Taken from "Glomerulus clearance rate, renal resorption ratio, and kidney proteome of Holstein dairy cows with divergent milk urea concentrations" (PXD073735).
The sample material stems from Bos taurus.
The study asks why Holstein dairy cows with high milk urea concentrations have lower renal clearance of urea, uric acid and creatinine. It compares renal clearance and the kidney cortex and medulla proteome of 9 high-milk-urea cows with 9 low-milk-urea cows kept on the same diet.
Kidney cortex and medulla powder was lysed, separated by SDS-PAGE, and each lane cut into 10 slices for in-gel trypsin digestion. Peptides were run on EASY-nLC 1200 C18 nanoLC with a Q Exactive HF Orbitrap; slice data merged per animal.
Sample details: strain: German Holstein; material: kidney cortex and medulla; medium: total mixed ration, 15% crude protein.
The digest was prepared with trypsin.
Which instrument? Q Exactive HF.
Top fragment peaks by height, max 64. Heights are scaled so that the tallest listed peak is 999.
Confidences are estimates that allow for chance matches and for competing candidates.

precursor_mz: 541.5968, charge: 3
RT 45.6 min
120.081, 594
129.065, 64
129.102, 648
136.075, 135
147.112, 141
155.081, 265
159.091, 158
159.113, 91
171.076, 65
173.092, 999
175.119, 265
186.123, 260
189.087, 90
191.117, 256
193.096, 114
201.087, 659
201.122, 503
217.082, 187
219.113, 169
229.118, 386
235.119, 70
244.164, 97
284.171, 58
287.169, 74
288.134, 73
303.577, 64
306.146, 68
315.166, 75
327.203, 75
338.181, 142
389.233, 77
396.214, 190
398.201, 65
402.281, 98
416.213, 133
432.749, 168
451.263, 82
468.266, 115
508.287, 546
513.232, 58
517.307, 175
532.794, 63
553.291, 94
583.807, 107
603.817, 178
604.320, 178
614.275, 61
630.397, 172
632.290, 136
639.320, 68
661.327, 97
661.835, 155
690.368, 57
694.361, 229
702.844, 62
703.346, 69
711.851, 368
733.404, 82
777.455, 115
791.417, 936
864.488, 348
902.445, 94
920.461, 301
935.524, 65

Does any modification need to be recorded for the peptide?
No.

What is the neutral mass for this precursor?
(m/z − 1.00728) × 3 = 1621.769 Da.

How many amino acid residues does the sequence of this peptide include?
Its length is 14 residues.

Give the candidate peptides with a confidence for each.
AETDTGKEPWGLYR (99%)

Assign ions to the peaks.
136.075,imm Y
159.091,imm W
173.092,a2
175.119,y1
186.123,GK internal
189.087,TD-CO internal
201.087,b2
217.082,TD internal
287.169,TGK internal
315.166,GKE internal
338.181,y2
396.214,y6^2
416.213,TGKE internal
451.263,y3
508.287,y4
553.291,y9^2
603.817,y10^2
604.320,y10^2 13C
661.327,y11^2
694.361,y5
702.844,y12-H2O^2
703.346,y12-NH3^2
711.851,y12^2
791.417,y6
902.445,y7-H2O
920.461,y7